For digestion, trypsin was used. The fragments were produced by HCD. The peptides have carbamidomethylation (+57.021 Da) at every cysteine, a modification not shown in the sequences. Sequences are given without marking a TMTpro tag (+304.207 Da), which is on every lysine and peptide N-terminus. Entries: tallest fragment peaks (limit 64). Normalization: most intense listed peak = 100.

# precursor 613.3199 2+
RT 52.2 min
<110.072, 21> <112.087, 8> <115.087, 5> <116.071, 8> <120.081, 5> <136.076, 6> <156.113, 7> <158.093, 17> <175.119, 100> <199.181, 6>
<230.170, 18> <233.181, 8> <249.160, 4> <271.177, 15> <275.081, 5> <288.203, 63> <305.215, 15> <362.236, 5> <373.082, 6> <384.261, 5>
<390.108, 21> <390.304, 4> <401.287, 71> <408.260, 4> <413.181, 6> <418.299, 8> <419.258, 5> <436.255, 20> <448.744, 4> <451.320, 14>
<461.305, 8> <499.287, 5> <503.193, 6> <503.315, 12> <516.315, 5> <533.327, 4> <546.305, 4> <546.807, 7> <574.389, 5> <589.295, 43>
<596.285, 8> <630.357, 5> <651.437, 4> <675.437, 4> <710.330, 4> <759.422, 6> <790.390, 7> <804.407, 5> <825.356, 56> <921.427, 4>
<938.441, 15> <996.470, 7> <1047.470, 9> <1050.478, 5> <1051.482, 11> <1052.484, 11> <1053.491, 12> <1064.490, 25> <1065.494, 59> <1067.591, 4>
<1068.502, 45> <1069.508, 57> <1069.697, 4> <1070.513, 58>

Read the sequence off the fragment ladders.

Since the precursor at m/z 613.3199 has charge 2+, its neutral mass is 1224.625 Da.

From a start of water plus a proton (19.018), the y ions read from the C-terminal end:
y1 175.119: +156.101 = R
y2 288.203: +113.084 = L/I
y3 401.287: +113.084 = L/I
y4 516.315: +115.028 = D
y5 630.357: +114.042 = N
y6 790.390: +160.033 = C(+57.02)
Between the last y ion and the whole peptide (MH+): 435.24 = M with the terminal +304.21

The b series is read from the N-terminus and starts from a proton (1.007):
b1 436.255: +435.248 = M with the terminal +304.21
b2 596.285: +160.030 = C(+57.02)
b3 710.330: +114.045 = N
b4 825.356: +115.026 = D
b5 938.441: +113.085 = L/I
Final b -> MH+ less water: 269.18 = tentatively L/I + R, order unknown

Assigned peptide MCNDLLR, theoretical mass 1224.628 Da. These steps cannot tell L from I.

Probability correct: 99%
Peak identities: imm. R-NH3 (112.087); y1-NH3 (158.093); y1 (175.119); y2-NH3 (271.177); internal CN (275.081); y2 (288.203); intact tag (305.215); y3-NH3 (384.261); internal CND (390.108); y3 (401.287); a1 (408.260); b1 (436.255); y4-NH3 (499.287); internal CNDL (503.193); y4 (516.315); b2 (596.285); y5 (630.357); b3 (710.330); y6 (790.390); b4 (825.356); b5 (938.441)